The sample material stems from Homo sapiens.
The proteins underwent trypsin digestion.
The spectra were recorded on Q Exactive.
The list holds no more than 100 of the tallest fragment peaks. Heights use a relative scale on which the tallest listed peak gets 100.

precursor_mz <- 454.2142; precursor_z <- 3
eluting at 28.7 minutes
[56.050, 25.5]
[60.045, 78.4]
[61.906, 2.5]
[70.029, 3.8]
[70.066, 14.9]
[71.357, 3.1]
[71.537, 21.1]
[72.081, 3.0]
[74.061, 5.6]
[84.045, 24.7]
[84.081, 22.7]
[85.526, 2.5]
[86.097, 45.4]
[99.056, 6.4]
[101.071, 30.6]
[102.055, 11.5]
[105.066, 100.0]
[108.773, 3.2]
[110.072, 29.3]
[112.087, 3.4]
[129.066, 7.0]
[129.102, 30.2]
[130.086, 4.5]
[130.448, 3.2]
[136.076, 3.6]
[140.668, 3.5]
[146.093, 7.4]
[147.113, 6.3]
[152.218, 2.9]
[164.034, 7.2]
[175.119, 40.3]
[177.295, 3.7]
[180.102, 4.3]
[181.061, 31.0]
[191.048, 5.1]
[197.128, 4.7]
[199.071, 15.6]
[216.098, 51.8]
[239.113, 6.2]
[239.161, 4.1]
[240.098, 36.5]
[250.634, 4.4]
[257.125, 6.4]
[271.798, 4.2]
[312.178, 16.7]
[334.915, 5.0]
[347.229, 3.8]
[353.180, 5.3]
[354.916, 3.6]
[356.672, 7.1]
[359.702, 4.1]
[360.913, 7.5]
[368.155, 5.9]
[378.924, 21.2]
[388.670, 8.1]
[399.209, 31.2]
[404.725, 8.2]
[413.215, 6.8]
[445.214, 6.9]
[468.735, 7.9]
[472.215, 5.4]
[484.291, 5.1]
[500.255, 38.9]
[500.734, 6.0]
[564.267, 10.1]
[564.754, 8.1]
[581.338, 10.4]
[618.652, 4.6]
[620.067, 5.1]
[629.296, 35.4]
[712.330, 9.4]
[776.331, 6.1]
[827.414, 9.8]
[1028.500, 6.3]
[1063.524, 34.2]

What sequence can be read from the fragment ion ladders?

Charge 3+ and m/z 454.2142 put the neutral mass of the precursor at 1359.621 Da.

y ladder from the C-terminus, baseline water + proton = 19.018:
y1 175.119: +156.101 = R
y2 312.178: +137.059 = H
y3 399.209: +87.031 = S
y4 500.255: +101.046 = T
y5 629.296: +129.041 = E
y6 776.331: +147.035 = M(+15.99)
From: last y ion; to: whole peptide (MH+); difference: 584.30 = a gap, not read here

The b ladder begins at 1.007 (a proton) and is read from the N-terminus:
b2 216.098: +215.091 = possibly N + T, or Q + S (order not shown)
b4 472.215: +256.117 = possibly Q + Q

Given the precursor mass, the b ion at 472.215 and the y ion at 776.331 break bonds that are 113.09 apart: L/I

Result: (215.091 Da)(256.117 Da)LM(+15.99)ETSHR, incomplete where a mass is shown. Each L may be isoleucine.

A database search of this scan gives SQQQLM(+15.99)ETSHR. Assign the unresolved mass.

The gap of 215.091 is SQ, calculated 215.091.
The gap of 256.117 is QQ, calculated 256.117.
Total: 1359.620 Da calculated, 1359.621 Da from the precursor.

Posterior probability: 99%
Assigned peaks: 60.045 a1 | 74.061 imm T | 84.045 imm E-H2O | 86.097 imm L/I | 101.071 imm Q | 102.055 imm E | 110.072 imm H | 112.087 imm R-NH3 | 175.119 y1 | 199.071 b2-NH3 | 216.098 b2 | 250.634 y4++ | 257.125 internal-QQ | 312.178 y2 | 356.672 y6-CH4SO++ | 388.670 y6++ | 399.209 y3 | 413.215 y7-CH4SO++ | 445.214 y7++ | 472.215 b4 | 500.255 y4 | 500.734 y8-NH3++ | 564.267 y9-H2O++ | 564.754 y9-NH3++ | 629.296 y5 | 776.331 y6